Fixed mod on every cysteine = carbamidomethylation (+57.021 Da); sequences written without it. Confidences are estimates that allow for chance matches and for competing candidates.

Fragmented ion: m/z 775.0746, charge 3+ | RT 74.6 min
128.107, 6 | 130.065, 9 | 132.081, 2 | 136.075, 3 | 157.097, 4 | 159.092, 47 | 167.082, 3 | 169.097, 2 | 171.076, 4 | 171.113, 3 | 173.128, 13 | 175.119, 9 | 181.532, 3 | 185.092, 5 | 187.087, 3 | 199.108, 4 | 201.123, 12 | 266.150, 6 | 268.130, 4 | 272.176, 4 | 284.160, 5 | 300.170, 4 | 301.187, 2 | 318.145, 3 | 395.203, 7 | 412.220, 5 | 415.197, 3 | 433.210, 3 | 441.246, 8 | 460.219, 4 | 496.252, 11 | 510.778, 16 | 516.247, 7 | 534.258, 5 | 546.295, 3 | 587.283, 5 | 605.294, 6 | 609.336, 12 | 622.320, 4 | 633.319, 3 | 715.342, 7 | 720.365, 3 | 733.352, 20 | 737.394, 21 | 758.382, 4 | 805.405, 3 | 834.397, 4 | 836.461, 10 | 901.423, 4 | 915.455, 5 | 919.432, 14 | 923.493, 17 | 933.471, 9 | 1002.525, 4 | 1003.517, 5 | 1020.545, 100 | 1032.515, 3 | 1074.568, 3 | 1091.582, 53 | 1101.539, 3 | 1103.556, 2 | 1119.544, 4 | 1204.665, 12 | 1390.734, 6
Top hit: VTPTSFTAQWIAPSVQLTGYR
Estimated probability: 99%
Chemical formula: C107H163N27O31; Precursor error: +0.5 ppm; Peptide ends: one end was not made by the enzyme; Residues whose order the peaks leave open: V1-T2, P3-F6, T7-A8, G19-Y20
Labelled peaks: 1020.545 is y9, 1091.582 is y10, 159.092 is imm(W), 737.394 is y6, 923.493 is y8, 510.778 is y9(2+), 173.128 is a2, 609.336 is y5, 1204.665 is y11, 201.123 is b2, 496.252 is y4, 836.461 is y7, 175.119 is y1, 933.471 is b9, 395.203 is y3, 605.294 is PTSFTA internal, 1390.734 is y12, 266.150 is PSV-18 internal, 185.092 is PS internal, 412.220 is PSVQ internal, 915.455 is b9-18, 534.258 is PTSFT internal, 284.160 is PSV internal, 1003.517 is y9-17, 1119.544 is b10, 272.176 is WI-28 internal, 199.108 is TP internal, 300.170 is WI internal, 157.097 is PS-28 internal, 136.075 is imm(Y), 433.210 is PTSF internal, 167.082 is PS-18 internal, 546.295 is y10(2+), 720.365 is y6-17, 805.405 is b8, 1101.539 is b10-18, 633.319 is b6, 171.113 is TP-28 internal, 169.097 is AP internal

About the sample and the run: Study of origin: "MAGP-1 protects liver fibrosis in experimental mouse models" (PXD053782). Species: Mus musculus. Liver decellularized with NaCl then SDS and acetone wash; reduced, alkylated, PNGase F deglycosylated, digested with Lys-C and trypsin, C18 desalted; nanoLC on C18 column, Orbitrap Eclipse with FAIMS, label-free DDA with HCD. Proteins were cut into peptides with trypsin. Peptides were fragmented with HCD.